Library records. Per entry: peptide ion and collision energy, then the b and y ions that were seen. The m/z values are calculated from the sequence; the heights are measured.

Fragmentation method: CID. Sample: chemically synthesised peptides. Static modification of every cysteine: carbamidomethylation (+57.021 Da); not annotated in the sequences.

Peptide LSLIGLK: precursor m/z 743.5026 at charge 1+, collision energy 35
260.1969	11% <y2>
314.2074	15% <b3>
317.2183	100% <y3>
427.2915	10% <b4>
430.3024	82% <y4>
484.3130	84% <b5>
543.3865	61% <y5>
597.3970	45% <b6>
630.4185	21% <y6>

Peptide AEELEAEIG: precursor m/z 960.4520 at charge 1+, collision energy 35
443.2137	1% <b4>
572.2562	3% <b5>
643.2933	7% <b6>
772.3359	28% <b7>
885.4200	100% <b8>

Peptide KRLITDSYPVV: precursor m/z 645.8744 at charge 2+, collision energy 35
217.1547	1% <y2>
314.2074	42% <y3>
477.2708	5% <y4>
489.2744	6% <b8^2>
511.3715	7% <b4>
537.8007	25% <b9^2>
564.3028	16% <y5>
587.3350	100% <b10^2>
612.4191	3% <b5>
727.4461	43% <b6>
780.3774	2% <y7>
814.4781	5% <b7>
893.4615	1% <y8>
977.5414	99% <b8>
1162.6466	2% <y10>